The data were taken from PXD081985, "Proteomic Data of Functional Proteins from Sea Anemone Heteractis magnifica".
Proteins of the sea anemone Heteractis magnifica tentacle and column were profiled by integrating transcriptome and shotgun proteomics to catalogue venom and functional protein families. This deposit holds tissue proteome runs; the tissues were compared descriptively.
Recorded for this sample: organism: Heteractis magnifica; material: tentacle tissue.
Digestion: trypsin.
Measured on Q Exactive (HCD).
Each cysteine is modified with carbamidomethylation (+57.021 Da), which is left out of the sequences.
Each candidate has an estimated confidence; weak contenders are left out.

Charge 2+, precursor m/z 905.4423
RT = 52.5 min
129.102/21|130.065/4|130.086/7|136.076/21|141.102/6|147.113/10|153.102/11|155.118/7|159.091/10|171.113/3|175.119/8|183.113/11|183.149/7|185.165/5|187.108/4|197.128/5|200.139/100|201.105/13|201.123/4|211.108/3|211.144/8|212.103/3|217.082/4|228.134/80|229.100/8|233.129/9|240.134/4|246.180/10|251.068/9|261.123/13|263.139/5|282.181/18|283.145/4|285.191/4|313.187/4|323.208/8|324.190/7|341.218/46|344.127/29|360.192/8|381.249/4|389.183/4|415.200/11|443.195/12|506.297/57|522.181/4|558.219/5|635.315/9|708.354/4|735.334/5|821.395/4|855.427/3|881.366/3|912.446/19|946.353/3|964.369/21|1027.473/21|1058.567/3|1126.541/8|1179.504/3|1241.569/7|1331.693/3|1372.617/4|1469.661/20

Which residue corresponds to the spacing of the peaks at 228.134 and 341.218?
The two peaks differ by 113.084; this matches leucine or isoleucine (L/I), residue mass 113.084.

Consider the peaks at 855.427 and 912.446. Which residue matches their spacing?
For a gap of 57.019, the match is glycine (G), with residue mass 57.021.

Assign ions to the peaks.
y1 +K: 147.113
y2 +V: 246.180
y4 +PY: 506.297
y6 +SD: 708.354
y7 +F: 855.427
y8 +G: 912.446
y9 +N[+0.9840]: 1027.473
y10 +V: 1126.541
y11 +D: 1241.569
y12 +M: 1372.617
y13 +P: 1469.661
y13(2+): 735.334
b2 +NL: 228.134
b3 +I: 341.218
y1-H2O: 129.102
y1-NH3: 130.086
b2-NH3: 211.108
b3-H2O: 323.208
b3-NH3: 324.190
a2: 200.139
IP-CO internal: 183.149
PM-CO internal: 201.105
IP internal: 211.144
PM internal: 229.100
PY-CO internal: 233.129
PY internal: 261.123
YV internal: 263.139
PMD internal: 344.127
PYV internal: 360.192
PMDV internal: 443.195
PMDVN[+0.9840] internal: 558.219
immonium Y: 136.076

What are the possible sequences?
NLIPMDVN[+0.9840]GFSDPYVK
Estimated probability: 99%